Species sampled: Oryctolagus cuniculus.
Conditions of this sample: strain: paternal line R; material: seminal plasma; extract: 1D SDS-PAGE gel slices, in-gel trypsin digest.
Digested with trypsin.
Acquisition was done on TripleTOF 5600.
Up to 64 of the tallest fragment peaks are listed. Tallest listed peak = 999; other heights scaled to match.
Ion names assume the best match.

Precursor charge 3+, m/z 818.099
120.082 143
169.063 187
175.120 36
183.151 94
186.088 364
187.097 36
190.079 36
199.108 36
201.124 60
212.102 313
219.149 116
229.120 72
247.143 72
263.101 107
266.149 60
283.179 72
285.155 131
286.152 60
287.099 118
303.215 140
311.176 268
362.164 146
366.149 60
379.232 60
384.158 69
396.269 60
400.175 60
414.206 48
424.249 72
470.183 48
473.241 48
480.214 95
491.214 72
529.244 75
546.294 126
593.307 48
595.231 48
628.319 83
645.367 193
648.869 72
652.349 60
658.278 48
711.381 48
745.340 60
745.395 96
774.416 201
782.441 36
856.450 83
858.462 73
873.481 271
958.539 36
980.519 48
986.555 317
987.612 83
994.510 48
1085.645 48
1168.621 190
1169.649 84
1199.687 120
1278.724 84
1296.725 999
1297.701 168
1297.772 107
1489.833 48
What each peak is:
| m/z | ion |
|---|---|
| 303.215 | y2 |
| 546.294 | y4 |
| 645.367 | y5 |
| 774.416 | y6 |
| 873.481 | y7 |
| 986.555 | y8 |
| 1085.645 | y9 |
| 1199.687 | y10 |
| 1296.725 | y11 |
| 648.869 | y11²⁺ |
| 186.088 | b2 |
| 285.155 | b3 |
| 856.450 | y7-NH3 |
| 1278.724 | y11-H2O |
| 1489.833 | y13-NH3 |
| 169.063 | b2-NH3 |
| 414.206 | b4-H2O |
| 529.244 | b5-H2O |
| 201.124 | int. DI-CO |
| 212.102 | int. NP |
| 219.149 | int. VF-CO |
| 229.120 | int. DI |
| 247.143 | int. VF |
| 263.101 | int. FD |
| 287.099 | int. DGN |
| 491.214 | int. FDID |
| 120.082 | imm(F) |
Possible peptides: {"GQVFDIDGNPLPNVIVEVQDRK": "99%"}
Molecular formula: C108H174N30O35; Intensity explained: 62%; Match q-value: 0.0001; Source protein: Carboxypeptidase M (CPM, G1U245); Position in protein: 324-345